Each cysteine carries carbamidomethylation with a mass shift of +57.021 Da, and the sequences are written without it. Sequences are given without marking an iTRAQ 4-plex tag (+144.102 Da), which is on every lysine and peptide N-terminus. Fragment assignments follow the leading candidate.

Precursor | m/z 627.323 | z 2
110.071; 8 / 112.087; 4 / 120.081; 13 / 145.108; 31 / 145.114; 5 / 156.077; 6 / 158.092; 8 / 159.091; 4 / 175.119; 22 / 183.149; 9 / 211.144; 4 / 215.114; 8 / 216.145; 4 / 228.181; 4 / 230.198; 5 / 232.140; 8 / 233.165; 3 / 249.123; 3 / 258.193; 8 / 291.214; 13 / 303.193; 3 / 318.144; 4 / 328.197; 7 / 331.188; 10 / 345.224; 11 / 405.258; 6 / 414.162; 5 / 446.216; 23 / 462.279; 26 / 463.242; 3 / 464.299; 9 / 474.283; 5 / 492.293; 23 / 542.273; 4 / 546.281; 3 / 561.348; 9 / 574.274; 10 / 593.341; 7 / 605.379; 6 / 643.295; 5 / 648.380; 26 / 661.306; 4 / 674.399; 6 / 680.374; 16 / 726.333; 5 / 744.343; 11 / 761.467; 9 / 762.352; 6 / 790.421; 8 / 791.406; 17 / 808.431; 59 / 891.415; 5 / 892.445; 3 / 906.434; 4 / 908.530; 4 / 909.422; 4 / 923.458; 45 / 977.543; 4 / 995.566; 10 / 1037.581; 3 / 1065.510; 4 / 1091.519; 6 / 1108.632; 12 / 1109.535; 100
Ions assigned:
112.09 immonium R-NH3
120.08 immonium F
145.11 whole tag
158.09 y1-NH3
159.09 immonium W
175.12 y1
215.11 y2-NH3
232.14 y2
249.12 int TF
303.19 a1
328.20 y3-NH3
331.19 b1
345.22 y3
446.22 b2
474.28 y4-H2O
492.29 y4
546.28 a3
574.27 b3
593.34 y5
643.30 b4-H2O
661.31 b4
680.37 y6
744.34 b5-H2O
762.35 b5
790.42 y7-H2O
791.41 y7-NH3
808.43 y7
891.42 b6-H2O
906.43 y8-NH3
909.42 b6
923.46 y8
Top hit: WDQSTFIGR (uncertain); WDQSTFLGR (uncertain)
Precursor neutral mass: 1252.631 Da

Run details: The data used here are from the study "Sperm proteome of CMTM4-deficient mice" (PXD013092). Source species: Mus musculus. The digest was prepared with trypsin. MS instrument: Q Exactive.